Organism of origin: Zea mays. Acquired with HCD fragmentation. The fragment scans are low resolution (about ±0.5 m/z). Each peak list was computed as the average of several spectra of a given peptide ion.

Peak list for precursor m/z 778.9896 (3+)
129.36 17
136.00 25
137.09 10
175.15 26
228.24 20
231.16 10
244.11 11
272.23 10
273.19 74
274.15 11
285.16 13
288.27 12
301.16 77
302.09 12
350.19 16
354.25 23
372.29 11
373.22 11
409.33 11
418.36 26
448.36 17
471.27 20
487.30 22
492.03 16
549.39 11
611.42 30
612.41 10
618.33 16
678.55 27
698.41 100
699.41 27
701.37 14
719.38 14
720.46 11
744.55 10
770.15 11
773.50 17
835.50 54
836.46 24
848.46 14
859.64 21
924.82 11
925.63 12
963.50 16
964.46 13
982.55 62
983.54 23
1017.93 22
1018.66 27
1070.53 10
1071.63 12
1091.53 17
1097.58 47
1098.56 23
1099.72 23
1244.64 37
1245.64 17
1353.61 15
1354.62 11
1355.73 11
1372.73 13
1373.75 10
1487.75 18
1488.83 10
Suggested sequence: HYADMTEDQFDFHSYC(+57.02)LR
Confidence: 99%
Could also be: none found
Chemical formula: C102H139N27O33S2 | Monoisotopic mass: 2333.9470 Da | Explained intensity: 76% | Residues the ladder does not order: none
Fragment matches:
129.36 17 n/a
136.00 25 n/a
137.09 10 n/a
175.15 26 y1
228.24 20 n/a
231.16 10 n/a
244.11 11 b4^2+
272.23 10 n/a
273.19 74 a2
274.15 11 n/a
285.16 13 n/a
288.27 12 y2
301.16 77 b2
302.09 12 n/a
350.19 16 n/a
354.25 23 b3-H2O
372.29 11 b3
373.22 11 n/a
409.33 11 n/a
418.36 26 y6^2+
448.36 17 y3
471.27 20 n/a
487.30 22 b4
492.03 16 y7^2+
549.39 11 y8^2+
611.42 30 y4
612.41 10 y4 iso1
618.33 16 b5
678.55 27 n/a
698.41 100 y5
699.41 27 y5 iso1
701.37 14 b6-H2O
719.38 14 b6
720.46 11 n/a
744.55 10 y11^2+
770.15 11 n/a
773.50 17 n/a
835.50 54 y6
836.46 24 y6 iso1
848.46 14 b7
859.64 21 y13^2+
924.82 11 n/a
925.63 12 n/a
963.50 16 b8
964.46 13 b8 iso1
982.55 62 y7
983.54 23 y7 iso1
1017.93 22 y16^2+
1018.66 27 n/a
1070.53 10 n/a
1071.63 12 n/a
1091.53 17 b9
1097.58 47 y8
1098.56 23 y8 iso1
1099.72 23 y17^2+
1244.64 37 y9
1245.64 17 y9 iso1
1353.61 15 b11
1354.62 11 b11 iso1
1355.73 11 n/a
1372.73 13 y10
1373.75 10 y10 iso1
1487.75 18 y11
1488.83 10 y11 iso1